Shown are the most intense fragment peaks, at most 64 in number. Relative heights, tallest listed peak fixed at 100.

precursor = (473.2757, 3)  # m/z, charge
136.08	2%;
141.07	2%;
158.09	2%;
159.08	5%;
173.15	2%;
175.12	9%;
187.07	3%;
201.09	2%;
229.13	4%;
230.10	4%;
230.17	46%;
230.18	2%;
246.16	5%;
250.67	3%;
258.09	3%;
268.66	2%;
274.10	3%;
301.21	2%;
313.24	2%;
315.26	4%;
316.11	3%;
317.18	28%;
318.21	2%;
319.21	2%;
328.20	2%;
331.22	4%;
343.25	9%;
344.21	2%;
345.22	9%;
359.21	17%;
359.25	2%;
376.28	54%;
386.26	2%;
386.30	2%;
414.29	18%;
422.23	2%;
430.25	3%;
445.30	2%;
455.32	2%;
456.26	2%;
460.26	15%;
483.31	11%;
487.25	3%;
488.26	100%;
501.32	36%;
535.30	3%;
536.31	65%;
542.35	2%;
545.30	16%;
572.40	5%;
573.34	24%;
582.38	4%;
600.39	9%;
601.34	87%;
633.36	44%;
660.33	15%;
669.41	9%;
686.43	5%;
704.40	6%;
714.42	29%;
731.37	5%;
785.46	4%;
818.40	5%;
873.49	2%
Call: (+229.16)-EEIIAPC(+57.02)K(+229.16) (confidence 99%)
Molecular formula: C57[13C]8H110N12[15N]2O18S; Theoretical neutral mass: 1416.8052 Da; Precursor mass error: +0.0 ppm; Source protein: Rho-associated protein kinase 2 (Rock2, Q62868); Location: 1309-1316; Measured neutral mass: 1416.805 Da; Order not shown by the fragments: none
Fragment matches:
int. PC(+57.02)-CO 230.10
tag ion 230.17
int. PC(+57.02) 258.09
y2^2 268.66
y3^2 317.18
a1 331.22
b1 359.21
y1-NH3 359.25
y1 376.28
a2 460.26
b2 488.26
y2 536.31
a3 573.34
b3 601.34
y3 633.36
a4 686.43
y4 704.40
b4 714.42
b5 785.46

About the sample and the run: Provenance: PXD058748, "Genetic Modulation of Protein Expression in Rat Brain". This one is from Rattus norvegicus. The sample: material: whole brain. The protein sample was treated with trypsin for digestion. Spectra from Orbitrap Fusion, fragmentation method HCD.